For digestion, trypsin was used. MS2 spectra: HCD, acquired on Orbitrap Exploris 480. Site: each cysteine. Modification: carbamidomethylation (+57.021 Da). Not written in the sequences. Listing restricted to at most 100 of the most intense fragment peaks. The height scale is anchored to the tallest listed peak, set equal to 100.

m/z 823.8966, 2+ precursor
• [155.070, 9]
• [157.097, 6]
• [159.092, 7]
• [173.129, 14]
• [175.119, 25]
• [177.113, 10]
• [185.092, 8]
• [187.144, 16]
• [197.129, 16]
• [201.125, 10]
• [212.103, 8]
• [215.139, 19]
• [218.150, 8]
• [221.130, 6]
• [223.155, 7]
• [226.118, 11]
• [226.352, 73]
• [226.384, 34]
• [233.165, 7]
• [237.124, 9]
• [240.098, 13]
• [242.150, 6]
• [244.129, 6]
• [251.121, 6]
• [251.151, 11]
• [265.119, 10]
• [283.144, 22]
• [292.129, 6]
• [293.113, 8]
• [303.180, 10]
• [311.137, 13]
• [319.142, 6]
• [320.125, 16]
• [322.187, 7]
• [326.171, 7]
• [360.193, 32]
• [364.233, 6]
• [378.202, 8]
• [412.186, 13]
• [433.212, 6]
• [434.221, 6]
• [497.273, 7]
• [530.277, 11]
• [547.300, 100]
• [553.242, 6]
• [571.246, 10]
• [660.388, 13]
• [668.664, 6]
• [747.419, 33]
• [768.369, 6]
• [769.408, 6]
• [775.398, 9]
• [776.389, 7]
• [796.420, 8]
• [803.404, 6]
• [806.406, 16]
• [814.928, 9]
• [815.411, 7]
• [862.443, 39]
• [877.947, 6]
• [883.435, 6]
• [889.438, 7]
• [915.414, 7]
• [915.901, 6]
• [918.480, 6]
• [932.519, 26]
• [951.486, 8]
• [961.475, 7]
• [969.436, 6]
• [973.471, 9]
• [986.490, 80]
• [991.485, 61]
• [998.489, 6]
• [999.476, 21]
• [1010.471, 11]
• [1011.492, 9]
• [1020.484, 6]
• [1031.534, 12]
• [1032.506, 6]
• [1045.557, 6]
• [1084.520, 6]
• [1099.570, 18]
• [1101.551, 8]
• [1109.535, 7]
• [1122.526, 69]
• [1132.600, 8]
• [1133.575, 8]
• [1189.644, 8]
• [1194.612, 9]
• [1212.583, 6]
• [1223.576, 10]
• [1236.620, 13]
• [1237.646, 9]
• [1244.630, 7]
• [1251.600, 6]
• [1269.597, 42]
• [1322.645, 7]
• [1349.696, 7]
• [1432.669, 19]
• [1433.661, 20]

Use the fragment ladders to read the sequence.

The precursor ion (m/z 823.8966, charge 2+) has a neutral mass of 1645.779 Da.

y-ion series, C-terminus onward, starting at 19.018 (water plus a proton):
y1 175.119: +156.101 = R
y2 322.187: +147.068 = F
y4 547.300: +225.113 = a gap that could be P + Q
y5 660.388: +113.088 = L/I
y6 747.419: +87.031 = S
y7 862.443: +115.024 = D
y8 991.485: +129.042 = E
y9 1122.526: +131.041 = M
y10 1269.597: +147.071 = F
y11 1432.669: +163.072 = Y
MH+ exceeds the last y ion by 214.12, corresponding to a gap that could be L/I + T

b ladder, starting at 1.007 for a proton, read from the N-terminus:
b2 215.139: +214.132 = a gap that could be L/I + T
b3 378.202: +163.063 = Y

The steps fix {214.132}YFMEDSL{225.113}FR, where a mass stands for residues that they leave open. Read L as L or I.

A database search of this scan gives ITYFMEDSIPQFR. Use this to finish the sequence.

214.132 = IT (calculated 214.132)
225.113 = PQ (calculated 225.111)
Total: 1645.781 Da calculated, 1645.779 Da from the precursor.

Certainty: very high
Assignments: y1 (175.12), a2 (187.14), b2-H2O (197.13), b2 (215.14), y2 (322.19), b3-H2O (360.19), b3 (378.20), internal TYF (412.19), y4-NH3 (530.28), y4 (547.30), y5 (660.39), y6 (747.42), y7 (862.44), y8-H2O (973.47), y8 (991.49), y9 (1122.53), y10 (1269.60), y11 (1432.67), y11 iso1 (1433.66)